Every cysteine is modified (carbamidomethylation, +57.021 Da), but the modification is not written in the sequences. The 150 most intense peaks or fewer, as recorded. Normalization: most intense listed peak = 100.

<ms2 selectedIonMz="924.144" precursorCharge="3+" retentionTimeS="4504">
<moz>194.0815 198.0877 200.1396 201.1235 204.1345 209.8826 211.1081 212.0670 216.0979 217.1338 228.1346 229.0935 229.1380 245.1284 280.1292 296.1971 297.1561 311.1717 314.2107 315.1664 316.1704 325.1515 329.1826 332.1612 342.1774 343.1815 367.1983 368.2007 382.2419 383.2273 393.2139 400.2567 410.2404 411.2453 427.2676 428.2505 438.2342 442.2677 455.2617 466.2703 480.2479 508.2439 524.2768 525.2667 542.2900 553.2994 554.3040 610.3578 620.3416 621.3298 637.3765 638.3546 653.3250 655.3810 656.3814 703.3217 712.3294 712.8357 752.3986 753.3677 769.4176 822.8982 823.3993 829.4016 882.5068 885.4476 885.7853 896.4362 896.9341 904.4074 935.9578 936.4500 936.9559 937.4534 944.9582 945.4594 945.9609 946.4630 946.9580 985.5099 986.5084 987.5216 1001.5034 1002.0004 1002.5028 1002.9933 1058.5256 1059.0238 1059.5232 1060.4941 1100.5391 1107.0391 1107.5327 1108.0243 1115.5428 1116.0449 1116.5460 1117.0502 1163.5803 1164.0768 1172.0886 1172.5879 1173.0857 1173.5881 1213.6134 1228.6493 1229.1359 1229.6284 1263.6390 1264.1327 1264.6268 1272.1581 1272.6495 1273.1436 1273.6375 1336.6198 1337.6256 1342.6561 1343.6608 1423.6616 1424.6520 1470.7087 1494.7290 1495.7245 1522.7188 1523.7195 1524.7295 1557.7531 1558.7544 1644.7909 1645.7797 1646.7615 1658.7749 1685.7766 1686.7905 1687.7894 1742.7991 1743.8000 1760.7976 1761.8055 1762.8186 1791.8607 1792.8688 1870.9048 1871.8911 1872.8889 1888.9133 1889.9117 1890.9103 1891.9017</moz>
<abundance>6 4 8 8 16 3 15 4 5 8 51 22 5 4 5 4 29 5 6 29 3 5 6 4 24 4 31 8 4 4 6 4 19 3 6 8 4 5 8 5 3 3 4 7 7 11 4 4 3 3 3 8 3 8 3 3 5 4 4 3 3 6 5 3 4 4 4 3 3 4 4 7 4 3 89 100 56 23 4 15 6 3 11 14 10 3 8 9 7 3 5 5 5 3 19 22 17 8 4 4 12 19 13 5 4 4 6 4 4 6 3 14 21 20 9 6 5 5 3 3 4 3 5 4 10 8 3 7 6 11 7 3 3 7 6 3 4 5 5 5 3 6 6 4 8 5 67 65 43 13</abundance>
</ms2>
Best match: VQSLLNNIPFSSQEIDRFESVYGK
Reliability: firm, 99%
Other candidates: none in contention
PTMs: none
Order not fixed by the main ion series: V1-Q2, F18-E19, G23-K24
Peak assignments: 204.13 y2 | 367.20 y3 | 466.27 y4 | 553.30 y5 | 829.40 y7 | 985.51 y8 | 1100.54 y9 | 1213.61 y10 | 1342.66 y11 | 1470.71 y12 | 1557.75 y13 | 1644.79 y14 | 822.90 y14^2 | 1791.86 y15 | 896.44 y15^2 | 1888.91 y16 | 944.96 y16^2 | 1001.50 y17^2 | 1058.53 y18^2 | 1115.54 y19^2 | 1172.09 y20^2 | 1272.16 y22^2 | 228.13 b2 | 315.17 b3 | 428.25 b4 | 655.38 b6 | 769.42 b7 | 882.51 b8 | 1870.90 y16-H2O | 1871.89 y16-NH3 | 935.96 y16-H2O^2 | 936.45 y16-NH3^2 | 1107.04 y19-NH3^2 | 1163.58 y20-NH3^2 | 1263.64 y22-NH3^2 | 211.11 b2-NH3 | 297.16 b3-H2O | 410.24 b4-H2O | 637.38 b6-H2O | 638.35 b6-NH3 | 752.40 b7-NH3 | 200.14 a2 | 400.26 a4 | 198.09 int. QS-H2O | 201.12 int. SL | 216.10 int. QS | 217.13 int. PF-CO | 229.09 int. NN | 245.13 int. PF | 296.20 int. SLL-H2O | 311.17 int. QSL-H2O | 314.21 int. SLL | 329.18 int. QSL | 332.16 int. PFS | 342.18 int. LNN | 442.27 int. QSLL | 455.26 int. LLNN | 229.14 b2 iso1 | 316.17 b3 iso1 | 343.18 int. LNN iso1 | 368.20 y3 iso1 | 411.25 b4-H2O iso1 | 554.30 y5 iso1 | 656.38 b6 iso1 | 823.40 y14^2 iso1 | 896.93 y15^2 iso1 | 936.96 y16-NH3^2 iso1 | 937.45 y16-NH3^2 iso2 | 945.46 y16^2 iso1 | 945.96 y16^2 iso2 | 946.46 y16^2 iso3 | 986.51 y8 iso1 | 1002.00 y17^2 iso1 | 1002.50 y17^2 iso2 | 1059.02 y18^2 iso1 | 1059.52 y18^2 iso2 | 1107.53 y19-NH3^2 iso1 | 1116.04 y19^2 iso1 | 1116.55 y19^2 iso2 | 1117.05 y19^2 iso3 | 1164.08 y20-NH3^2 iso1 | 1172.59 y20^2 iso1 | 1173.09 y20^2 iso2 | 1173.59 y20^2 iso3 | 1264.13 y22-NH3^2 iso1 | 1264.63 y22-NH3^2 iso2 | 1272.65 y22^2 iso1 | 1273.14 y22^2 iso2 | 1273.64 y22^2 iso3 | 1343.66 y11 iso1 | 1558.75 y13 iso1 | 1792.87 y15 iso1 | 1872.89 y16-NH3 iso1 | 1889.91 y16 iso1 | 1890.91 y16 iso2 | 1891.90 y16 iso3

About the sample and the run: The protease used was trypsin. Method used for fragmentation: HCD.